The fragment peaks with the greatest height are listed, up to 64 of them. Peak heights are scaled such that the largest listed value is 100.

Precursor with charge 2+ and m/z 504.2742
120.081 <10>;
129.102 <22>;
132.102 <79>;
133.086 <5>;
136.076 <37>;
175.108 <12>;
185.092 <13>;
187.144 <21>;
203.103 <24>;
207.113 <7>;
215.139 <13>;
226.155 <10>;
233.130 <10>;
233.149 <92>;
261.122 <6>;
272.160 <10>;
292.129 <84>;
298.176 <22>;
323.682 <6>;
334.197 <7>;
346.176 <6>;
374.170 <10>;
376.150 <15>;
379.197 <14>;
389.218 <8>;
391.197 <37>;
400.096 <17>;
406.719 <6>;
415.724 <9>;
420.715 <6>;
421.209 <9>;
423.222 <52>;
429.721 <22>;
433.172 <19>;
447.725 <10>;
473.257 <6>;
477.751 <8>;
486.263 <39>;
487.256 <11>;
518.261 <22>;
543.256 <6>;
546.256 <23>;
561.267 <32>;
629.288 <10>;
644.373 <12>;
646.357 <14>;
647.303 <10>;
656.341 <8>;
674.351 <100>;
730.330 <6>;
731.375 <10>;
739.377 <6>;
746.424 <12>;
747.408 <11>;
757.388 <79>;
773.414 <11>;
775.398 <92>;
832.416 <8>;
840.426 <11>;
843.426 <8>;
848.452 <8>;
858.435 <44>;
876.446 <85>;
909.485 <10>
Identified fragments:
132.102 y1
233.149 y2
334.197 y3
226.155 b2
389.218 b3
561.267 b5
674.351 b6
775.398 b7
876.446 b8
215.139 y2-H2O
543.256 b5-H2O
656.341 b6-H2O
757.388 b7-H2O
379.197 b7-H2O²⁺
858.435 b8-H2O
429.721 b8-H2O²⁺
646.357 a6
747.408 a7
848.452 a8
175.108 internal TT-CO
185.092 internal TT-H2O
203.103 internal TT
233.130 internal PY-CO
261.122 internal PY
272.160 internal GIT
376.150 internal PYD
433.172 internal PYDG
546.256 internal PYDGI
647.303 internal PYDGIT
136.076 imm(Y)
Match: KPYDGITTI 0.99
Mods: none
Molecular formula: C46H74N10O15
Precursor error: +0.3 ppm
Bonds covered: 6 of 8
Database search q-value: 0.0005
Neutral mass: 1006.534 Da
Residues whose order the peaks leave open: K1-P2, D4-G5

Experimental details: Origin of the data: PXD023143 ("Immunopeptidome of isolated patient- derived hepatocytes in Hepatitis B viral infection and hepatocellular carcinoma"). Taxon: Homo sapiens. Conditions of this sample: extract: HLA-I bound peptides (immunoprecipitation). The peptides were not produced by a protease digestion step. Precursors were fragmented using HCD; instrument: Orbitrap Fusion Lumos.